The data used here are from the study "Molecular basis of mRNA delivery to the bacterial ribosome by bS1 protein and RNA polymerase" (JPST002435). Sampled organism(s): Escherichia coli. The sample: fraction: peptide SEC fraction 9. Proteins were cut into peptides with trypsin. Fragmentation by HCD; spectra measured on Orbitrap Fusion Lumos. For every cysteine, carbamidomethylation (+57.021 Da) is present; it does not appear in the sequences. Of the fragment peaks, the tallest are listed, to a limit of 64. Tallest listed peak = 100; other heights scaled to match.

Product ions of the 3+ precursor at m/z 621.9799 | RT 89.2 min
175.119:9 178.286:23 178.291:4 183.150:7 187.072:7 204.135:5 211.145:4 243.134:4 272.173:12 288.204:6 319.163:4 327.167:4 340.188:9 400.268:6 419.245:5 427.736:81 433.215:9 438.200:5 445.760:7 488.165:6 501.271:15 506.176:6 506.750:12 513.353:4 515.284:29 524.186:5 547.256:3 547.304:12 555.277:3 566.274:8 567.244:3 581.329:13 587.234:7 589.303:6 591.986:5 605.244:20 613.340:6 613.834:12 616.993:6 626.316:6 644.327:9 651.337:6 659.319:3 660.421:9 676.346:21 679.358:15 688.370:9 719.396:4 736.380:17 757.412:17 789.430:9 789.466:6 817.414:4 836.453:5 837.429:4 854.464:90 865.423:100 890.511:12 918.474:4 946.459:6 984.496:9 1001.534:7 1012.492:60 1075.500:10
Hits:
- KLSEMVEEELEQMIR (confidence 0.90)
Modified residues: none; Monoisotopic mass: 1862.9118 Da; Error: +3.3 ppm; Share of listed intensity explained: 13%; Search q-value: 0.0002; Source protein: HTH-type transcriptional repressor NanR (nanR, Q8X4W4); Protein positions: 31-45; Taxon: Escherichia coli; Stretches of unproven order: K1-M5
Annotation:
175.119 → y1
288.204 → y2
419.245 → y3
547.304 → y4
589.303 → b5
659.319 → b11 2+
676.346 → y5
688.370 → b6
789.430 → y6
817.414 → b7
918.474 → y7
946.459 → b8
1075.500 → b9